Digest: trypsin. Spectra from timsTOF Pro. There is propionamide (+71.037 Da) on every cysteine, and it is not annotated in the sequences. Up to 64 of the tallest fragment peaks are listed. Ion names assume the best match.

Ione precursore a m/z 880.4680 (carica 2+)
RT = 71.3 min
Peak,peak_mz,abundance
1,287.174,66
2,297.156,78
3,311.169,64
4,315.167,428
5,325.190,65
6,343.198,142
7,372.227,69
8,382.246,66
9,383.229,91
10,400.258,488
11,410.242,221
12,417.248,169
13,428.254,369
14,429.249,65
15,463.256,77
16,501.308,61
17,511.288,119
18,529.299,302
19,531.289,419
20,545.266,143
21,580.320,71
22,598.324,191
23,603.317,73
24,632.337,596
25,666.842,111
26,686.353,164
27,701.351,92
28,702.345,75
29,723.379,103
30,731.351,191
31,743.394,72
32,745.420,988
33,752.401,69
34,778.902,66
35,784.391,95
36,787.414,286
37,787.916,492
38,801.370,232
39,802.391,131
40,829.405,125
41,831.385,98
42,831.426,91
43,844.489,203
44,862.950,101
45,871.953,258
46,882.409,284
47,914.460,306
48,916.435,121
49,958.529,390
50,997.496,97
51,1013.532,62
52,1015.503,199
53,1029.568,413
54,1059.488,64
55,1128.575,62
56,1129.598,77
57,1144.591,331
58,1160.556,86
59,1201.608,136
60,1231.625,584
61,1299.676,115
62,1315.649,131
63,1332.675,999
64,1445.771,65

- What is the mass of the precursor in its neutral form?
  By the relation M = (m/z − 1.00728) × 2, M is 1758.921 Da.

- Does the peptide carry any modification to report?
  Negative.

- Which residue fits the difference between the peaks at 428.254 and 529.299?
  The spacing of 101.045 matches threonine (T), whose residue mass is 101.048.

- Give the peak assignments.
  1332.675 y12, 745.420 y6, 632.337 y5, 1231.625 y11, 787.916 y15^2 M+1, 400.258 a5, 315.167 b4, 531.289 y4, 1029.568 y9, 958.529 y8, 428.254 b5, 1144.591 y10, 529.299 b6, 787.414 y15^2, 871.953 prec-NH3^2, 410.242 b5-H2O, 844.489 y7, 1015.503 b11, 598.324 b7-H2O, 731.351 b8, 417.248 y3, 343.198 int(AGIT), 1315.649 y12-NH3, 802.391 b9, 916.435 b10, 511.288 b6-H2O, 666.842 y12^2, 723.379 y13^2, 997.496 b11-H2O, 784.391 b9-H2O, 297.156 b4-H2O, 778.902 y15-NH3^2, 287.174 a4, 1445.771 y13, 1128.575 b12

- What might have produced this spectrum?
  1. SVAGITSDANVLTNELR: 0.99

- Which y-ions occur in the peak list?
  y3, y4, y5, y6, y7, y8, y9, y10, y11, y12, y13 and y15.

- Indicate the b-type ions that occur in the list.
  b4, b5, b6, b8, b9, b10, b11 and b12.

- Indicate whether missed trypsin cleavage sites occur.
  No.

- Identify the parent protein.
  Proteasome subunit alpha type-4 (PSMA4, P25789), residues 75 to 91.